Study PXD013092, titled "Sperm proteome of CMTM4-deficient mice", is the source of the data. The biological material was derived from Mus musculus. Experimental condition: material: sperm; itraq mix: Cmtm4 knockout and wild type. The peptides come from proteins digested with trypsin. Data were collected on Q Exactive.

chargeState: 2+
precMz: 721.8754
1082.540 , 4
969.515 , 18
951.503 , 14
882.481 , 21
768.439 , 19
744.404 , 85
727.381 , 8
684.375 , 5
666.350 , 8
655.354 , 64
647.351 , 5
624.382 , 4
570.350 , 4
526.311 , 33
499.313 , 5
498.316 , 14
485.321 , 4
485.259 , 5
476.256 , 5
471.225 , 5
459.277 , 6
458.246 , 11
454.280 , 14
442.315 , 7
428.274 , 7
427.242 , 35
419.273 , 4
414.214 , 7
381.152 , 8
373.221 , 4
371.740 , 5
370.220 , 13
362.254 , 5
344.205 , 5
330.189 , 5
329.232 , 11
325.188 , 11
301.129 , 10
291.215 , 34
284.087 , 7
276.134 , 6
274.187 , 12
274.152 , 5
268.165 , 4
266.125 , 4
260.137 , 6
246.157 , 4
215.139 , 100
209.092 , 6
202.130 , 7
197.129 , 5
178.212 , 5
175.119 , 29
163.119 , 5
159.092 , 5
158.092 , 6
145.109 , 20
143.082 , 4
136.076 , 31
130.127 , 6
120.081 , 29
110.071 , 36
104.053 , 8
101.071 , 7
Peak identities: {"y(2)": 215.14, "b(1)": 202.13, "b(3)": 370.22, "b(4)": 427.24, "b(5)": 526.31, "b(6)": 655.35, "b(7)": 768.44, "b(8)": 882.48, "b(9)": 969.52, "y(2)-H2O": 197.13, "y(3)-H2O": 325.19, "b(9)-H2O": 951.50, "b(10)-H2O": 1082.54, "a(5)": 498.32, "imm(Q)": 101.07, "imm(M)": 104.05, "intact tag": 145.11}
Candidates:
#1 (+144.10)-GPAGVELNSMQPV	very high, 99%
Mods: an iTRAQ 4-plex tag on the N-terminus
Chemical formula: C59[13C]3H103N16[15N]O20S
Theoretical neutral mass: 1441.7357 Da
Error: +0.4 ppm
Matched intensity: 44%
Bond coverage: 9 of 12
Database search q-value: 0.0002
Order taken from the database: P2-A3, M10-Q11, P12-V13